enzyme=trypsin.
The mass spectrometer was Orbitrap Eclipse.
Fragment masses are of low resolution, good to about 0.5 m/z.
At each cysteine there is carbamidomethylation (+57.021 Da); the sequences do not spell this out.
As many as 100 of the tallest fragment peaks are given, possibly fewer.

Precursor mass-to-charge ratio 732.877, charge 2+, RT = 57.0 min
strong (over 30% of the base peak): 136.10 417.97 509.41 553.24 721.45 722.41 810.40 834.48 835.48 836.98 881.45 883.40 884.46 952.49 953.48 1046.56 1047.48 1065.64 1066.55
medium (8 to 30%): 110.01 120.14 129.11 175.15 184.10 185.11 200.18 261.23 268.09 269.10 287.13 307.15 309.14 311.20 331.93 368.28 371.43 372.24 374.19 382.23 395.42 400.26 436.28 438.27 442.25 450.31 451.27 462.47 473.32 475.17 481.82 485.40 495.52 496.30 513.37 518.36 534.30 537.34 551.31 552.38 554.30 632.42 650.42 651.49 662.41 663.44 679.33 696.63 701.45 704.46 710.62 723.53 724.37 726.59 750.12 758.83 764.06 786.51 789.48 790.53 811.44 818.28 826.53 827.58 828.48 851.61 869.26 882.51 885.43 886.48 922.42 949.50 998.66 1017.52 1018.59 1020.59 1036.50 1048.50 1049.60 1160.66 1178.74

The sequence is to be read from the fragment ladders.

The uncharged mass of the precursor at m/z 732.877 (2+) is 1463.739 Da.

y ladder as read from the C-terminus, with water plus a proton (19.018) as the base:
y1 175.15: +156.13 = R
y? 450.31: +275.16 = perhaps C(+57.02) + D, or F + K/Q, or K/Q + M(+15.99) (order unknown)
y? 537.34: +87.03 = S
y? 650.42: +113.08 = L/I
y? 810.40: +159.98 = C(+57.02)
y? 881.45: +71.05 = A
y? 952.49: +71.04 = A
y? 1065.64: +113.15 = L/I
y? 1178.74: +113.10 = L/I
From the final y ion to the whole peptide (MH+): 286.01 = a gap, left open

The b ladder begins at 1.007 (a proton) and is read from the N-terminus:
b? 129.11: +128.10 = perhaps K/Q, or A + G (order unknown)
b? 200.18: +71.07 = A
b? 287.13: +86.95 = S
b? 400.26: +113.13 = L/I
b? 513.37: +113.11 = L/I

Putting the steps together: {128.10}ASLLAACLS{275.16}R. This is not a full sequence. Leu and Ile weigh the same, so both are written L.

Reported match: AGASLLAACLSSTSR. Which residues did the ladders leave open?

Gap 128.10 -> AG (128.059)
Gap 275.16 -> STS (275.112)
The peptide's calculated mass is 1463.740 Da.

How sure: 0.99
Peak labels: b2 (129.11) | y1 (175.15) | b3 (200.18) | b4-H2O (269.10) | b4 (287.13) | a5 (372.24) | b5-H2O (382.23) | b5 (400.26) | y4 (450.31) | a6 (485.40) | b6 (513.37) | y5 (537.34) | y6 (650.42) | y7 (810.40) | y7+i (811.44) | y8 (881.45) | y8+i (882.51) | y9 (952.49) | y9+i (953.48) | y10 (1065.64) | y10+i (1066.55) | y11 (1178.74)